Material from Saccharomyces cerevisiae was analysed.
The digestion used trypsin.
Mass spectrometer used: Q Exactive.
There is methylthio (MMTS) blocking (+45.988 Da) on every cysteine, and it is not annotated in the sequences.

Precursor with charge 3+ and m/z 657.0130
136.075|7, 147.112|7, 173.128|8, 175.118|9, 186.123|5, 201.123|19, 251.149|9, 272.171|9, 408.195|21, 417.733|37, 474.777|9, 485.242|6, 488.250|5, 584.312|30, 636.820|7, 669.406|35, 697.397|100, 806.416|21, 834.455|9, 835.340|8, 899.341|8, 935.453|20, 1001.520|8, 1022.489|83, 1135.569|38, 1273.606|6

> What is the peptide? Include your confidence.
* RAGEAVIHLSEGSNLYPR | very high

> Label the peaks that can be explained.
Y immonium at 136.075 | internal LS-CO at 173.128 | y1+ at 175.118 | internal LS at 201.123 | internal IH at 251.149 | y2+ at 272.171 | b8++ at 417.733 | b5+ at 485.242 | internal NLYP at 488.250 | b6+ at 584.312 | y11++ at 636.820 | a7+ at 669.406 | b7+ at 697.397 | y7+ at 806.416 | b8+ at 834.455 | y8+ at 935.453 | y9+ at 1022.489 | y10+ at 1135.569

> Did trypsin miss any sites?
Number missed: 1, directly after R1.

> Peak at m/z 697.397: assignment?
It is b7+ at m/z 697.397: the first 7 residues (RAGEAVI), charge 1+.

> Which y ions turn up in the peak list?
y1, y2, y7, y8, y9, y10 and y11.

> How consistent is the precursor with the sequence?
The theoretical value, m/z 657.0132, yields a relative error of -0.3 ppm.